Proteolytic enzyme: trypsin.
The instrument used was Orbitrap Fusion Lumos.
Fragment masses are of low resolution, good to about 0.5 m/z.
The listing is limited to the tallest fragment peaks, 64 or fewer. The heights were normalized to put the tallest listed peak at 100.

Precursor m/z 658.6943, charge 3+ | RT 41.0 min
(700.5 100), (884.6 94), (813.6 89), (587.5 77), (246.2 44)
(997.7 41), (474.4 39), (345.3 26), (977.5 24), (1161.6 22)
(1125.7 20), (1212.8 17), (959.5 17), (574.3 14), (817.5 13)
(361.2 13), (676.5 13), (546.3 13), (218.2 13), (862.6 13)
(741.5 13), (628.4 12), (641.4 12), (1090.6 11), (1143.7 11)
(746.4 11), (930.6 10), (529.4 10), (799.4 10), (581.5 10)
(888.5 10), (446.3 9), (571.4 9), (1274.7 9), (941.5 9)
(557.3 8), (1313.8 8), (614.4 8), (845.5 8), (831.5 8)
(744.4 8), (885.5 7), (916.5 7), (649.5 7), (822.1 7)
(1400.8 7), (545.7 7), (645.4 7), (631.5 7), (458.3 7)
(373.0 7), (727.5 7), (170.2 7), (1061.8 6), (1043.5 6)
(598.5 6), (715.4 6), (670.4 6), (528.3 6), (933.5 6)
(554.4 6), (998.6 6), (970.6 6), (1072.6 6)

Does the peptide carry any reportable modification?
The answer is no.

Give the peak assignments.
- 246.2: y2 +AR
- 361.2: y3 +D
- 474.4: y4 +I
- 587.5: y5 +L
- 700.5: y6 +I
- 813.6: y7 +I
- 884.6: y8 +A
- 997.7: y9 +L
- 1125.7: y10 +Q
- 1212.8: y11 +S
- 1313.8: y12 +T
- 1400.8: y13 +S
- 930.6: y18²⁺
- 345.3: b3 +NMV
- 446.3: b4 +T
- 574.3: b6 +GA
- 977.5: b10
- 1090.6: b11 +L
- 1161.6: b12 +A
- 581.5: b12²⁺
- 1274.7: b13 +I
- 554.4: y10-H2O²⁺
- 727.5: y14-H2O²⁺
- 557.3: b6-NH3
- 744.4: b8-H2O
- 831.5: b9-H2O
- 959.5: b10-H2O
- 1072.6: b11-H2O
- 1143.7: b12-H2O
- 218.2: a2
- 885.5: y8+i
- 998.6: y9+i

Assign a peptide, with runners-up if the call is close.
NMVTGASTSQLAIILIDAR - 99%